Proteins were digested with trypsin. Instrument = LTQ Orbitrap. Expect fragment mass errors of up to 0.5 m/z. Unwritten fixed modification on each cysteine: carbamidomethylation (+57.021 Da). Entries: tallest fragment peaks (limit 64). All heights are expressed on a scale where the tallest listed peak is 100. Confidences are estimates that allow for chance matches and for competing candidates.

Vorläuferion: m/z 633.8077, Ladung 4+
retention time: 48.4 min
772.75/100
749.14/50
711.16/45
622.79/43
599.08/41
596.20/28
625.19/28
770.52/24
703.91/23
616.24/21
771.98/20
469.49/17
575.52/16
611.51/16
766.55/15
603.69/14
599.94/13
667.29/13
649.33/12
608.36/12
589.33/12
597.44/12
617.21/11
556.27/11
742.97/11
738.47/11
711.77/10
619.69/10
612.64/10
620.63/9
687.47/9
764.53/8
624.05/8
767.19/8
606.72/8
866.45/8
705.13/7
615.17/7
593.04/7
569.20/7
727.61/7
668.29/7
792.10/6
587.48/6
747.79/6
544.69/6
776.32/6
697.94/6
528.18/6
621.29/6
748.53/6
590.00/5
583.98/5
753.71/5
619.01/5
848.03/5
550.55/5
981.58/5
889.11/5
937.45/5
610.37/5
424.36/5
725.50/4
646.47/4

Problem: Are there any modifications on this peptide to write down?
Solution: Modified: yes (a heavy SILAC label on K25).

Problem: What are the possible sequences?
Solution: GCALADHLLHTQPHDGAAAGDAEAK[Label:13C(6)], 0.99

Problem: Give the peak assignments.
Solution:
y4: 424.36
b16(3+): 575.52
y6: 596.20
b17(3+): 599.08
y13(2+): 608.36
b18(3+): 622.79
y7-H2O or y19(3+): 649.33
y7: 667.29
y7+i: 668.29
b21(3+): 703.91
y21(3+): 711.16
b7: 725.50
y8: 738.47
y22(3+): 749.14
b23(3+): 770.52
y23(3+): 772.75
y17(2+): 848.03
y10: 866.45
y11: 981.58

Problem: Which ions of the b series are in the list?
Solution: b7, b16, b17, b18, b21 and b23.

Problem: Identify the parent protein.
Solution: Tripeptidyl-peptidase 2 (Tpp2, Q64514), residues 1141 to 1165.